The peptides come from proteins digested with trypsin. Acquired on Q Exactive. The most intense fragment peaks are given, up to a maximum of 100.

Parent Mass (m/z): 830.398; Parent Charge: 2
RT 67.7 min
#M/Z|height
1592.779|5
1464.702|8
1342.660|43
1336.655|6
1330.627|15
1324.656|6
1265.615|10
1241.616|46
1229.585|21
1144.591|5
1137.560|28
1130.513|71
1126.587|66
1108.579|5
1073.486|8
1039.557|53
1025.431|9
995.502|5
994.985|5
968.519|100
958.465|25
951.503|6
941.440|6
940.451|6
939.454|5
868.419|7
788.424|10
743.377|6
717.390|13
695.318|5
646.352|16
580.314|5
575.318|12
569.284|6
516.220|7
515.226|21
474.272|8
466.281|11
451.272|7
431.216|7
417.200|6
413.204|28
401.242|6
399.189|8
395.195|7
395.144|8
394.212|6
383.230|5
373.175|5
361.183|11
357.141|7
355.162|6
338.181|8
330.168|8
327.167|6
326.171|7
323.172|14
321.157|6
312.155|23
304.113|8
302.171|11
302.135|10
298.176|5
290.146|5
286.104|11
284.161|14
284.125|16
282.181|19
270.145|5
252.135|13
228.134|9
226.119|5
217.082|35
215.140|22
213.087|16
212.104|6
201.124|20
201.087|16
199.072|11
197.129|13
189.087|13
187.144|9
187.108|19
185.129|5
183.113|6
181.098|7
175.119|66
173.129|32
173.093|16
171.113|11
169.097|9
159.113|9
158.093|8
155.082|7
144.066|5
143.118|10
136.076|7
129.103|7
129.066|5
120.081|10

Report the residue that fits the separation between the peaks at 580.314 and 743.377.
Gap: 163.063 | Match: tyrosine (Y) | Residue mass: 163.063

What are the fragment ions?
175.119 (y1); 338.181 (y2); 451.272 (y3); 580.314 (y4); 743.377 (y5); 958.465 (y7); 1073.486 (y8); 1130.513 (y9); 1229.585 (y10); 1330.627 (y11); 217.082 (b2); 330.168 (b3); 431.216 (b4); 158.093 (y1-17); 321.157 (y2-17); 940.451 (y7-18); 941.440 (y7-17); 199.072 (b2-18); 312.155 (b3-18); 413.204 (b4-18); 569.284 (b6-18); 189.087 (a2); 302.171 (a3); 373.175 (internal-TVGD); 136.076 (immonium Y)

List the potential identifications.
1. DTLTVGDQSYEIYR 0.99